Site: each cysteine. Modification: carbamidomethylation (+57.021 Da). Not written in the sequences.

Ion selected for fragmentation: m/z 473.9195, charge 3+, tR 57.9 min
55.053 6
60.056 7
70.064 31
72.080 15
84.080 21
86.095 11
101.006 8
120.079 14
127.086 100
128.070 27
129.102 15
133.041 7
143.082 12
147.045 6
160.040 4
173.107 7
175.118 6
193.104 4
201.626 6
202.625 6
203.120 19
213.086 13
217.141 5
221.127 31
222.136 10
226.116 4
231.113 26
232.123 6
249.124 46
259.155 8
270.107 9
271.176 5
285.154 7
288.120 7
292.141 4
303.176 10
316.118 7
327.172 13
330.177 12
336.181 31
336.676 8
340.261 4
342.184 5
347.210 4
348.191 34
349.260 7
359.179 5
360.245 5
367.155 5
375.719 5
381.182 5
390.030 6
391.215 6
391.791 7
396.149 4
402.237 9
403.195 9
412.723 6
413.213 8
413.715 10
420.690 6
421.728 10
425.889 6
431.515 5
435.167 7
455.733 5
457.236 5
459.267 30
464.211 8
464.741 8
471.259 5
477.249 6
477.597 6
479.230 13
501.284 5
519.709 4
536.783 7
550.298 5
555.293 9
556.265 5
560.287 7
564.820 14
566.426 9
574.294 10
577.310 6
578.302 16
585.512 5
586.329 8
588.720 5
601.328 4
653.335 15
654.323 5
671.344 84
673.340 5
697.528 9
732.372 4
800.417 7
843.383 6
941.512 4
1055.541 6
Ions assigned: 175.12 y1 | 303.18 y2 | 201.63 y3(2+) | 459.27 y4 | 574.29 y5 | 671.34 y6 | 336.18 y6(2+) | 421.73 y7(2+) | 941.51 y8 | 471.26 y8(2+) | 536.78 y9(2+) | 391.22 y10(3+) | 249.12 b2 | 348.19 b3 | 479.23 b4 | 578.30 b5 | 653.34 y6-18 | 654.32 y6-17 | 327.17 y6-18(2+) | 412.72 y7-18(2+) | 413.21 y7-17(2+) | 1055.54 y9-17 | 577.31 y10-18(2+) | 231.11 b2-18 | 330.18 b3-18 | 560.29 b5-18 | 732.37 b6-17 | 221.13 a2 | 213.09 int. PD | 270.11 int. PDG | 271.18 int. VK(+43.01) | 285.15 int. GVQ | 477.25 int. FVMV | 501.28 int. VMVK(+43.01) | 70.06 imm. P | 72.08 imm. V | 120.08 imm. F
Shortlist: {"TFVMVK(+43.01)PDGVQR": "90%"}
Molecular formula: C62H102N18O18S
Theoretical neutral mass: 1418.7340 Da
Precursor error: +1.9 ppm
Share of listed intensity explained: 50%
Bonds covered: 10 of 11
Species: Haloferax mediterranei

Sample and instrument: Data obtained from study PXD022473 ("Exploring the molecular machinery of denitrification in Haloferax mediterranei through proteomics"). Origin (species): Haloferax mediterranei ATCC 33500. The sample: strain: R-4 (ATCC 33500); material: membrane fraction (detergent micelles); genotype: wild type; treatment: anaerobic with 50 mM nitrate (denitrifying); time: 6 days anaerobic incubation; medium: 20% salt water with 0.5% yeast extract; extract: Triton X-100 solubilised membrane proteins; method: reversed-phase peptide LC, positive ESI QTOF, Auto MS/MS. The enzyme used for digestion was trypsin. These are CID spectra.